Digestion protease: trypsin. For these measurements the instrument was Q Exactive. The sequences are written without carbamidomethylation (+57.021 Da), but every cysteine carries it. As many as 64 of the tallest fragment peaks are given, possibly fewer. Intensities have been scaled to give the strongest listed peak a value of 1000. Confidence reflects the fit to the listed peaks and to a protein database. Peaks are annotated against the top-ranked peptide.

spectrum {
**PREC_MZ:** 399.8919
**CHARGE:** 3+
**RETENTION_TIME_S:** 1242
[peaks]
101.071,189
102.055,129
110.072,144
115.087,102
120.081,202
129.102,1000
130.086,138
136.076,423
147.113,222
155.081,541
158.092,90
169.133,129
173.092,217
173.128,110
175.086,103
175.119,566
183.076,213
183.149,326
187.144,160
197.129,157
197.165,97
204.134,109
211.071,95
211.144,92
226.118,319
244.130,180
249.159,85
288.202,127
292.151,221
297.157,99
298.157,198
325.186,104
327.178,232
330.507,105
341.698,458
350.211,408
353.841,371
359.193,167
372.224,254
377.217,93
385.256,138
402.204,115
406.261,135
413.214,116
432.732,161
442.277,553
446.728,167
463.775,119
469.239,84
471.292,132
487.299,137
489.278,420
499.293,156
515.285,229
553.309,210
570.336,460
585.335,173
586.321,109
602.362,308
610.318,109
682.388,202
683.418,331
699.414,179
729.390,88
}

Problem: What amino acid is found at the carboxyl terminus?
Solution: Residue: arginine (R).

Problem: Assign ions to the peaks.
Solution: 175.12 [y(1)], 442.28 [y(4)], 570.34 [y(5)], 683.42 [y(6)], 173.09 [a(2)], 183.08 [b(2)-18], 553.31 [y(5)-17], 101.07 [imm Q], 244.13 [a(3)], 446.73 [b(9)-18^2], 499.29 [y(9)^2], 385.26 [y(3)], 406.26 [y(7)^2], 102.06 [a(1)], 288.20 [y(2)], 463.78 [y(8)^2], 610.32 [b(6)-18], 158.09 [y(1)-17]

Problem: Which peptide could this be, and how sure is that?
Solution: EAADKIQGPLR - 99%